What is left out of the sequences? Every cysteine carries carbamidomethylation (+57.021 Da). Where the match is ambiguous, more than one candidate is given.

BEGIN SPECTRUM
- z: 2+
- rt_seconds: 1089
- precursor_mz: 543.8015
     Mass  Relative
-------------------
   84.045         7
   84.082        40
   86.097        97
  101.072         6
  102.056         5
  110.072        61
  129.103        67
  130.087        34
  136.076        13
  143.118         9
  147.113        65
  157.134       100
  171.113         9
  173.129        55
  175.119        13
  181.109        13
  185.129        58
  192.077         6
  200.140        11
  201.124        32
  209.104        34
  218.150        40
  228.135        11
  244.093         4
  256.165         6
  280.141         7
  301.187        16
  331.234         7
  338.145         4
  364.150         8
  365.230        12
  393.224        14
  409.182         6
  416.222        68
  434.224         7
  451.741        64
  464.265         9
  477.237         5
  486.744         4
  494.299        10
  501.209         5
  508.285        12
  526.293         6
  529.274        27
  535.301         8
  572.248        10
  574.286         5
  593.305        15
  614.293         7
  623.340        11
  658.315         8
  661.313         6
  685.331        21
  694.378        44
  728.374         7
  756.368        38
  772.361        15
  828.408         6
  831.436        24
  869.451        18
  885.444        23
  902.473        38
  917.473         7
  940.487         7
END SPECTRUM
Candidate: AIAHAEYLAK
Conf.: 0.99
Mods: none
Mass error: +1.4 ppm
Intensity explained: 81%
Cleavages seen: 9 of 9
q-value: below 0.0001
Protein match: Universal stress protein (GPY51_08185, A0A6L9JM63)
Protein positions: 20-29
Organism: Photorhabdus laumondii
Measured neutral mass: 1085.588 Da
Annotation:
imm(E-H2O)	84.045
imm(K-NH3)	84.082
imm(L/I)	86.097
imm(E)	102.056
imm(H)	110.072
y1-H2O	129.103
y1-NH3	130.087
imm(Y)	136.076
y1	147.113
a2	157.134
AH-CO internal	181.109
b2	185.129
y2-H2O	200.140
y2-NH3	201.124
AH internal	209.104
y2	218.150
b3	256.165
AHA internal	280.141
y3	331.234
HAE internal	338.145
AEY internal	364.150
a4	365.230
b4	393.224
AHAE internal	409.182
y7++	416.222
y8++	451.741
b5	464.265
AEYL internal	477.237
y4	494.299
HAEY internal	501.209
y9++	508.285
b6	593.305
y5	623.340
y6	694.378
a7	728.374
b7	756.368
y7	831.436
b8	869.451
y8-NH3	885.444
y8	902.473
b9	940.487

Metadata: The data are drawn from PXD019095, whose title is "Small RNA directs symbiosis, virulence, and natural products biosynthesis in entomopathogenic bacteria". The biological source of the sample is Photorhabdus laumondii. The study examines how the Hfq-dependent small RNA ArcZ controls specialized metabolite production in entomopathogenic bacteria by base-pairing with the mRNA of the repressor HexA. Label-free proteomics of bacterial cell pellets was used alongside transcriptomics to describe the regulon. The digesting enzyme was trypsin. For these measurements the instrument was Q Exactive.